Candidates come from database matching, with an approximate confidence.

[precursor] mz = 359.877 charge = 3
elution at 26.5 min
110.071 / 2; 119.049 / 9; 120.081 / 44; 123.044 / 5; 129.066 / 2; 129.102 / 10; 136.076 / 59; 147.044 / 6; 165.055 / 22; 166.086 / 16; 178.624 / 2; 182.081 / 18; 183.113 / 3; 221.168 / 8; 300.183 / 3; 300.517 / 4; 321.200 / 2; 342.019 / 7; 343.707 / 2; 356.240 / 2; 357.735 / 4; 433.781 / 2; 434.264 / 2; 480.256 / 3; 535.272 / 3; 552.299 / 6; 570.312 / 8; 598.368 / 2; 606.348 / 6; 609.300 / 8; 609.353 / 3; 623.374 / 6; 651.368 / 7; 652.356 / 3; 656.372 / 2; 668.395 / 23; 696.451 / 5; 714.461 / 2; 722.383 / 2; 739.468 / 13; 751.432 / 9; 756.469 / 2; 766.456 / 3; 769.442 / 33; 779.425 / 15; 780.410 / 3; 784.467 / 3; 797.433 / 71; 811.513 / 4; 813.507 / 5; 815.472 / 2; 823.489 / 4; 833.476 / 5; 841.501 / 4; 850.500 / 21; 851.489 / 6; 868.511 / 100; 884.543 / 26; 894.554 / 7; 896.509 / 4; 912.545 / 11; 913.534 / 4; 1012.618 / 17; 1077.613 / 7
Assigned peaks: 166.086 y_1 +F | 480.256 y_4 +RSA | 609.300 y_5 +E | 722.383 y_6 +L | 356.240 b_3 +RKA | 178.624 b_3²⁺ | 598.368 b_5 +LE | 841.501 b_7 +RS | 912.545 b_8 +A | 823.489 b_7-H2O | 813.507 a_7 | 884.543 a_8 | 1077.613 precursor | 120.081 imm F
Proposed sequence: RKALERSAF
Confidence: fairly high, 90%
Mods: none
Calculated mass: 1076.6091 Da
Bond coverage: 5 of 8
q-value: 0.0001
Organism: Homo sapiens

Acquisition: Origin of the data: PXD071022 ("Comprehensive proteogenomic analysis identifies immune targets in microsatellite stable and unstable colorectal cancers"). Organism: Homo sapiens. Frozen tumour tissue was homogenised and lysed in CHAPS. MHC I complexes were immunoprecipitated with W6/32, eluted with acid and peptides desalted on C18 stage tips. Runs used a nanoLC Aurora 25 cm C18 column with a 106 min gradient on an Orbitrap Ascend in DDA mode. Sample details: material: primary tumor tissue (colon); clinical group: colorectal adenocarcinoma; extract: HLA class I peptides (W6/32 immunoprecipitation). Take into account that no protease digestion was applied to these peptides. Instrument for these spectra: Orbitrap Ascend.